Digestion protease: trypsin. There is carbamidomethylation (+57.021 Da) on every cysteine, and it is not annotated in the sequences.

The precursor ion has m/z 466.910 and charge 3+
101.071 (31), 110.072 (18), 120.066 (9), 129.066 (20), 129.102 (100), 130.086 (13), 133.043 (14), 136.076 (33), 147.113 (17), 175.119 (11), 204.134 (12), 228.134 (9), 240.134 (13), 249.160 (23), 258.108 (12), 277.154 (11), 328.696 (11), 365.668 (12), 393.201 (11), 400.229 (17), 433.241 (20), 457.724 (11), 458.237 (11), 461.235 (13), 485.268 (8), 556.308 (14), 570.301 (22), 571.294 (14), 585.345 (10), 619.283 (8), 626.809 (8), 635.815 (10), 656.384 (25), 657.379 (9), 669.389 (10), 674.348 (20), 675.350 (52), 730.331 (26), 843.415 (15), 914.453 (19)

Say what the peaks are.
- y1 +K, 147.113
- y2 +G, 204.134
- y5 +GAT, 433.241
- y6 +H, 570.301
- y7 +C, 730.331
- y7(2+), 365.668
- y8 +I, 843.415
- y9 +A, 914.453
- y12(2+) +GAV, 571.294
- y13(2+) +E, 635.815
- b5, 485.268
- b6 +A, 556.308
- b7 +I, 669.389
- b13(2+), 626.809
- y1-18, 129.102
- y1-17, 130.086
- b2-18, 240.134
- precursor-17(3+), 461.235
- internal GAV, 228.134
- internal EGA, 258.108
- immonium H, 110.072
- immonium C(cam), 133.043

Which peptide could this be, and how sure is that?
KEGAVAICHGATGK
Certainty: secure, 99%
Alternatives: none close

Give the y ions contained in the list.
y1, y2, y5, y6, y7, y8, y9, y12 and y13.